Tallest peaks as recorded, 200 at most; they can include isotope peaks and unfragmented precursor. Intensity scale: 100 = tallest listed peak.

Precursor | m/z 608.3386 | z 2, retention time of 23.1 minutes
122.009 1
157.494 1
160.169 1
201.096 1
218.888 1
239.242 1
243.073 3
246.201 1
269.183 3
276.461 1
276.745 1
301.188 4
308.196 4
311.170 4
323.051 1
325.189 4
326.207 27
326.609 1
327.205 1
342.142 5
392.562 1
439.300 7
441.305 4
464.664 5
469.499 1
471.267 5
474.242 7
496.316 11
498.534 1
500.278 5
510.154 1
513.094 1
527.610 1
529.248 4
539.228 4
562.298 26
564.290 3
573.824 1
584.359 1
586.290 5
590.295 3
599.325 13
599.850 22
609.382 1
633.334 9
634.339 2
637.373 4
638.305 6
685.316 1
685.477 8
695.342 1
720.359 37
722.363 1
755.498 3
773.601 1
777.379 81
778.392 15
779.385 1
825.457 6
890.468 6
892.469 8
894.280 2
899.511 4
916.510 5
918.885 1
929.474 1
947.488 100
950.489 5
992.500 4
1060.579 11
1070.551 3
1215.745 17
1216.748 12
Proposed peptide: [+42.0106]-LLGLGSASGSVGR [0.85]
Explained intensity: 63% | Protein match: Multiple myeloma tumor-associated protein 2 (MMTAG2, Q9BU76) | Protein positions: 118-130 | Organism: Homo sapiens | Observed mass: 1214.663 Da | Order taken from the database: S8-R13
Fragment ions:
  269.18 b2
  308.20 b3-H2O
  326.21 b3
  439.30 b4
  474.24 y11²⁺
  496.32 b5
  562.30 y6
  599.33 prec-H2O²⁺
  633.33 y7
  634.34 y7 isotope
  720.36 y8
  777.38 y9
  890.47 y10
  929.47 y11-H2O
  947.49 y11
  1060.58 y12

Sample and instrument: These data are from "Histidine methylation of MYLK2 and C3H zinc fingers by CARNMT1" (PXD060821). The study's record names Caenorhabditis elegans and Homo sapiens. Sample details: strain: Flp-In T-REx 293 (HEK293-derived). Enzyme used for proteolysis: trypsin. MS used: timsTOF Pro.